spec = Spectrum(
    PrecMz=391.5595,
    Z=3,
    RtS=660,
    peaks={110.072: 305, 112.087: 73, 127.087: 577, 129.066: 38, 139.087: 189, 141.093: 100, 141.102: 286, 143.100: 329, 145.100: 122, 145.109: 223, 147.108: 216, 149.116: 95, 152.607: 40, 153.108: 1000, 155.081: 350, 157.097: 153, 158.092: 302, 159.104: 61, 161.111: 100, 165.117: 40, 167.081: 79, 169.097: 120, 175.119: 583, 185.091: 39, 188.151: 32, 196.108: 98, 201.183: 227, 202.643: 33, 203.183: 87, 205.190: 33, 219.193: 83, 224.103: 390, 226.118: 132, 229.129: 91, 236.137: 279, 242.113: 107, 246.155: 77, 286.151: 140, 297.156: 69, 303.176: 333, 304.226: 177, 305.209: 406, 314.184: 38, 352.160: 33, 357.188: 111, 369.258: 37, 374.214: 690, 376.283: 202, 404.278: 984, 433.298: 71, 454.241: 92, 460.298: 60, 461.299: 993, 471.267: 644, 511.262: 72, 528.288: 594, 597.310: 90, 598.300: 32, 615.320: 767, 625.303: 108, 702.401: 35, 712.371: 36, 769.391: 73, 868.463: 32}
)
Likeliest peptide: (+304.21)-VGPSGPAGAR
Assignment confidence: 99%
Monoisotopic mass: 1171.6616 Da; Matched intensity: 71%; Cleavages seen: 9 of 9; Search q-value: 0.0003; Protein match: Collagen type I alpha 2 (COLlA2, E2IPR2); Observed mass: 1171.657 Da; Order not fixed by the main ion series: none
Marked peaks: 112.087 -> imm R-NH3; 127.087 -> GP-CO internal; 129.066 -> AG internal; 141.102 -> PA-CO internal; 155.081 -> GP internal; 157.097 -> PS-CO internal; 158.092 -> y1-NH3; 167.081 -> PS-H2O internal; 169.097 -> PA internal; 175.119 -> y1; 185.091 -> PS internal; 224.103 -> GPS-H2O internal; 226.118 -> GPA internal; 229.129 -> y2-NH3; 236.137 -> y5²⁺; 242.113 -> GPS internal; 246.155 -> y2; 286.151 -> y3-NH3; 297.156 -> PAGA internal; 303.176 -> y3; 305.209 -> tag ion; 357.188 -> y4-NH3; 374.214 -> y4; 376.283 -> a1; 404.278 -> b1; 454.241 -> y5-NH3; 461.299 -> b2; 471.267 -> y5; 511.262 -> y6-NH3; 528.288 -> y6; 597.310 -> y7-H2O; 615.320 -> y7; 702.401 -> b5; 712.371 -> y8; 769.391 -> y9

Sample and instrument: The digest was prepared with trypsin. The spectra were recorded on Q Exactive.